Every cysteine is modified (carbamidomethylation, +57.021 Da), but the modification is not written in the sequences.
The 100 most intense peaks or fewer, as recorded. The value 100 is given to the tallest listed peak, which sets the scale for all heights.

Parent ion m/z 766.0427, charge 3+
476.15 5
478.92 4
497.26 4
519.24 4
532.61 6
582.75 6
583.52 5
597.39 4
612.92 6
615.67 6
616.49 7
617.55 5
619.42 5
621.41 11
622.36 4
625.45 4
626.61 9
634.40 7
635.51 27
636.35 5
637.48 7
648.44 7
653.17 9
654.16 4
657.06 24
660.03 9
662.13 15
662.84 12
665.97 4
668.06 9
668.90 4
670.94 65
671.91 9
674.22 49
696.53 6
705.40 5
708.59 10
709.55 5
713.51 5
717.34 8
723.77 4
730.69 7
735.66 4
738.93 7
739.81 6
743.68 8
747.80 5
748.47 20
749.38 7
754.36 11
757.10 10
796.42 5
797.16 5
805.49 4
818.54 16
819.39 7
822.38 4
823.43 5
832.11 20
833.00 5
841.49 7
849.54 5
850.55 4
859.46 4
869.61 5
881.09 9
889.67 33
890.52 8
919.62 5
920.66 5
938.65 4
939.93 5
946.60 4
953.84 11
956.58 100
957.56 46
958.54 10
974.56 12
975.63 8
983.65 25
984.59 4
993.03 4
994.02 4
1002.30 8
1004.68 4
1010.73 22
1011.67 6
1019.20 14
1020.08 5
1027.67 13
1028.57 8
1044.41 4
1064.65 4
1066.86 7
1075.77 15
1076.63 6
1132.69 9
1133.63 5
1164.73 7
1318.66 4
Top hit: FENKDANGQQHAPGWGLDALK
Estimated confidence: 0.99
Mods: none
Mass error: +1.3 ppm
Share of listed intensity explained: 49%
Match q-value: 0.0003
Protein match: Uncharacterized protein (NWMN_0347, A0A0H3K6W6)
Protein's organism: Staphylococcus aureus
Precursor neutral mass: 2295.106 Da
Assigned peaks: y9 at 956.58 | y10 +A at 1027.67 | y11 +H at 1164.73 | y17 2+ at 889.67 | y18 2+ +K at 953.84 | y19 3+ +N at 674.22 | b4 at 519.24 | b5 +D at 634.40 | b6 +A at 705.40 | b10 at 1132.69 | b11 2+ +H at 635.51 | b12 2+ +A at 670.94 | b18 2+ at 983.65 | b19 2+ +A at 1019.20 | b20 2+ +L at 1075.77 | b11-H2O 2+ at 626.61 | b12-H2O 2+ at 662.13 | b18-H2O 2+ at 974.56 | y16 2+ or b15-H2O 2+ at 832.11 | y9 13C at 957.56 | y10 13C at 1028.57 | b10 13C at 1133.63

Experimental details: Material from Staphylococcus aureus subsp. aureus str. Newman was analysed. Enzyme used for proteolysis: trypsin. Fragmentation type: CID. Fragment masses are of low resolution, good to about 0.5 m/z.